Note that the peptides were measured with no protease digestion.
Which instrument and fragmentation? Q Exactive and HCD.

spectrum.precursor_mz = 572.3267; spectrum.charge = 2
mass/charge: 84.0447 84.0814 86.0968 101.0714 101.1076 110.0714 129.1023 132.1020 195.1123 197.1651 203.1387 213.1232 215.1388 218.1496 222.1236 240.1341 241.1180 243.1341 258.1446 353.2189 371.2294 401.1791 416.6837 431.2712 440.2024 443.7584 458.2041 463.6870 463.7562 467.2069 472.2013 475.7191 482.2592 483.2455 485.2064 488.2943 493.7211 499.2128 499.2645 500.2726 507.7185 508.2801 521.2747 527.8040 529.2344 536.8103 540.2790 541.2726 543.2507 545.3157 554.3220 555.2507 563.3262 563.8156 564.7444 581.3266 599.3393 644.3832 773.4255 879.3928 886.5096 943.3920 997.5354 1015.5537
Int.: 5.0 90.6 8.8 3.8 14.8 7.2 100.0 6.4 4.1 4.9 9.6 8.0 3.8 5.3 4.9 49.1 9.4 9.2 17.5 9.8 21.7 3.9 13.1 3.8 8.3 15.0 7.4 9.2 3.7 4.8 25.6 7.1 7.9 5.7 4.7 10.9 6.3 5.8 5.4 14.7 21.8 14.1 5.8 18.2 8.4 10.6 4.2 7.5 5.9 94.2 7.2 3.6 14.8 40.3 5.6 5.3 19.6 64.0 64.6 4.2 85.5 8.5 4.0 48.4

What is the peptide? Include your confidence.
KEIEVGGGRKA (prob. 99%)

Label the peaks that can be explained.
218.1496 (y(2)), 431.2712 (y(4)), 488.2943 (y(5)), 545.3157 (y(6)), 644.3832 (y(7)), 773.4255 (y(8)), 886.5096 (y(9)), 443.7584 (y(9)^2), 1015.5537 (y(10)), 508.2801 (y(10)^2), 258.1446 (b(2)), 371.2294 (b(3)), 500.2726 (b(4)), 599.3393 (b(5)), 463.7562 (b(9)^2), 527.8040 (b(10)^2), 997.5354 (y(10)-H2O), 240.1341 (b(2)-H2O), 241.1180 (b(2)-NH3), 353.2189 (b(3)-H2O), 482.2592 (b(4)-H2O), 483.2455 (b(4)-NH3), 581.3266 (b(5)-H2O), 101.1076 (a(1)), 563.3262 (precursor-H2O^2), 563.8156 (precursor-NH3^2), 215.1388 (int. EI-CO), 243.1341 (int. EI), 84.0447 (immonium E-H2O), 84.0814 (immonium K-NH3), 86.0968 (immonium L/I)

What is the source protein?
Small ribosomal subunit protein eS7 (RPS7, P62081), residues 49 to 59.

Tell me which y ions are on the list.
y2, y4, y5, y6, y7, y8, y9 and y10.

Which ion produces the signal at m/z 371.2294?
m/z 371.2294 is identified as b(3), representing the first 3 residues (KEI), charge 1+.

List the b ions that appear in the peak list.
b2, b3, b4, b5, b9 and b10.